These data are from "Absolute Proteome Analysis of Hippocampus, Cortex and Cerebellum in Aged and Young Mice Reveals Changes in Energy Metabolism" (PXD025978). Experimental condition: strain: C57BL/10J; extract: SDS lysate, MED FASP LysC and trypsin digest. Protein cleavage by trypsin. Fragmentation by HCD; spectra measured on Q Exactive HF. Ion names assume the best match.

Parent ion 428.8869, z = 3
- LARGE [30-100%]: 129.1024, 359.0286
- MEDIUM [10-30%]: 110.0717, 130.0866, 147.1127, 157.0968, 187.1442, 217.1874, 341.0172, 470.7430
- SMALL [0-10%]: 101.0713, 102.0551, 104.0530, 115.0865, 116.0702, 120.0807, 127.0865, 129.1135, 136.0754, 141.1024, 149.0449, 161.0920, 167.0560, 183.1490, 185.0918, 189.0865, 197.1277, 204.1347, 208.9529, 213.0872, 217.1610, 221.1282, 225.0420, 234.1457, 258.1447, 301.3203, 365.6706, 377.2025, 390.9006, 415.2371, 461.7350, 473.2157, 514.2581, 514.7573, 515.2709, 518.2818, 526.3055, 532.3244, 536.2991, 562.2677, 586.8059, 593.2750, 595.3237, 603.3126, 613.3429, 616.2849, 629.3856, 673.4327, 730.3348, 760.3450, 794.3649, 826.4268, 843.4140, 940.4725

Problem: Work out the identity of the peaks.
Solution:
147.11 y1
377.20 y3
593.28 y5
730.33 y6
365.67 y6++
843.41 y7
940.47 y8
470.74 y8++
514.26 y9++
157.10 b2
258.14 b3
130.09 y1-NH3
461.74 y8-H2O++
129.10 a2
102.06 immonium E
110.07 immonium H
514.76 y9++ iso1

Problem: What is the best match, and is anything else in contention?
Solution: GVTSPLHTDTEK (secure)

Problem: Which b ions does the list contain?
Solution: b2 and b3.

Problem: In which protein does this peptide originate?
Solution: NHS-like protein 2 (Nhsl2, B1AXH1), residues 1052 to 1063.

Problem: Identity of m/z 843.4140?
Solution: Peak at m/z 843.4140, assigned y7: the last 7 residues (LHTDTEK), charge 1+.

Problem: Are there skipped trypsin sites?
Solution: Missed sites: 0.